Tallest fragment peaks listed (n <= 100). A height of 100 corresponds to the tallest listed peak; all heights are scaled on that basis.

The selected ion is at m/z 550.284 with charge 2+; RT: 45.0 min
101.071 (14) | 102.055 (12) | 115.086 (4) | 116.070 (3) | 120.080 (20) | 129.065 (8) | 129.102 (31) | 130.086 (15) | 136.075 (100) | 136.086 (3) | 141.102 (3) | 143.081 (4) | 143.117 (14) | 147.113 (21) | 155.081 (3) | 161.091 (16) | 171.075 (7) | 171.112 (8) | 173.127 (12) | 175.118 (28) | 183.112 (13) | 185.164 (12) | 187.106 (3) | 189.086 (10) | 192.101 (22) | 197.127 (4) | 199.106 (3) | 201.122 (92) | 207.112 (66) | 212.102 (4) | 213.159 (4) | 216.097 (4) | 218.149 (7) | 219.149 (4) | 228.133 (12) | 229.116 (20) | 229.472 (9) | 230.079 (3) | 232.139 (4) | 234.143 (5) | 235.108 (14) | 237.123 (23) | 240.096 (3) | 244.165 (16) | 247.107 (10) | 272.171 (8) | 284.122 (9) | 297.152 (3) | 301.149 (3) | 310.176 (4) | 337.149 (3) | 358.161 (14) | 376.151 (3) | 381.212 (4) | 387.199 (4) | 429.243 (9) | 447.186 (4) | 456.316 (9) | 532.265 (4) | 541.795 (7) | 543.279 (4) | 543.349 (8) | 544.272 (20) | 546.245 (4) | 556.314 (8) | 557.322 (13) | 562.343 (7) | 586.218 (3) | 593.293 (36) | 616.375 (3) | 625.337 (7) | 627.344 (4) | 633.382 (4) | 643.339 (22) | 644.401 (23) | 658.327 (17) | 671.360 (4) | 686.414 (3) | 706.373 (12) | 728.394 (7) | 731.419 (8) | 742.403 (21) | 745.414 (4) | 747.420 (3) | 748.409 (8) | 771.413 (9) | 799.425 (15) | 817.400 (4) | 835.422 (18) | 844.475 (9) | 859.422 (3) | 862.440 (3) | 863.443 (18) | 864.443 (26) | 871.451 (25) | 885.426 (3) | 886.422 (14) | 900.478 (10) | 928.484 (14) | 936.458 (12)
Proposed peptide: DIEVVDANPK [firm, 99%]
Modifications: none
Molecular formula: C47H78N12O18
Monoisotopic mass: 1098.5557 Da
Matched intensity: 27%
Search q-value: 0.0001
Protein match: Protein TonB (VC_1544, Q9KRU0)
Organism: Vibrio cholerae
Measured neutral mass: 1098.553 Da
Residues whose order the peaks leave open: D1-I2, A7-N8
Assignments:
m/z 102.06: imm. E
m/z 129.10: y1-H2O
m/z 130.09: y1-NH3
m/z 147.11: y1
m/z 201.12: a2
m/z 229.12: b2
m/z 244.17: y2
m/z 358.16: b3
m/z 429.24: y4
m/z 544.27: y5
m/z 625.34: y6-H2O
m/z 643.34: y6
m/z 742.40: y7
m/z 871.45: y8

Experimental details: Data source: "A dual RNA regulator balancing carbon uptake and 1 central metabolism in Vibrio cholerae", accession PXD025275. The sample comes from Vibrio cholerae O1 biovar El Tor str. N16961. Protease for the digest: trypsin. How were the spectra acquired? On Q Exactive Plus, using HCD.